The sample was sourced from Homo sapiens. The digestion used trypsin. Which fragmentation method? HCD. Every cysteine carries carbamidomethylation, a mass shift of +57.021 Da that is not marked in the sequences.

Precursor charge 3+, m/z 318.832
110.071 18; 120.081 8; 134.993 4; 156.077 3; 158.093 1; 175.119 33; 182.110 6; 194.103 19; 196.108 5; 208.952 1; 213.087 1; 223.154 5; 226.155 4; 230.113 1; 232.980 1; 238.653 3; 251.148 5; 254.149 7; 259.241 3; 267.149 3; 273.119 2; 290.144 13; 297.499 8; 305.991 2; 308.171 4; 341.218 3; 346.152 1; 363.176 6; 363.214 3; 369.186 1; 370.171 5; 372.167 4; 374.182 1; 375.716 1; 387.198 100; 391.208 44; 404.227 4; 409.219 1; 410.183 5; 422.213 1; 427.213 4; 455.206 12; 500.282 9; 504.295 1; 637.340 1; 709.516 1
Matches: {"M[+15.9949]GIHIPDR": "99%"}
Calculated monoisotopic mass: 953.4753 Da | Bond coverage: 7 of 7 | Protein's organism: Homo sapiens | Observed mass: 953.474 Da
Labelled peaks:
110.071: imm H
158.093: y1-NH3
175.119: y1
194.103: y3 2+
213.087: internal PD
223.154: internal IH-CO
251.148: internal IH
254.149: b3-CH4SO
273.119: y2-NH3
290.144: y2
297.499: p-CH4SO 3+
308.171: internal GIH
369.186: y3-H2O
370.171: y3-NH3
375.716: y6 2+
387.198: y3
391.208: b4-CH4SO
404.227: y7 2+
427.213: a4
455.206: b4
500.282: y4
504.295: b5-CH4SO
637.340: y5